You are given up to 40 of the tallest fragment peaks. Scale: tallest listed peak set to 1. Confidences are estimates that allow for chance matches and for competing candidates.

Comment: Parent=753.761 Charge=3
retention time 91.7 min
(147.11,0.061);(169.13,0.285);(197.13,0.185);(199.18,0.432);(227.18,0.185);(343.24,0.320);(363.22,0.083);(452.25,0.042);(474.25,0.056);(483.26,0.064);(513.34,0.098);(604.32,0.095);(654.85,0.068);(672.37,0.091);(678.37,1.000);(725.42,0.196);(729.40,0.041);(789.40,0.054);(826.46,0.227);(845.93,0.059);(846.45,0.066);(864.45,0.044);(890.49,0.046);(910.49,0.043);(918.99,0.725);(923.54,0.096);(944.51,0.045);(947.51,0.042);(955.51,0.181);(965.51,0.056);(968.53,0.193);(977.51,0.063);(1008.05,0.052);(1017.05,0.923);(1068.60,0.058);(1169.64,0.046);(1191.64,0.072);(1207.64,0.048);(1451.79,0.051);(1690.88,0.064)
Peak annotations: no assignments
Putative peptide: not identified
Neutral mass: 2258.261 Da

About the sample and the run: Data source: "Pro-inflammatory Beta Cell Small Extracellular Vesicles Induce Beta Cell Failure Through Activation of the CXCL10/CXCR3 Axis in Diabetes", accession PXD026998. Organism(s): Mus musculus. The sample: strain: MIN6; material: small extracellular vesicles from beta cells; treatment: pro-inflammatory cytokines. The enzyme used for digestion was trypsin. Fragmentation: HCD; instrument: Orbitrap Fusion Lumos.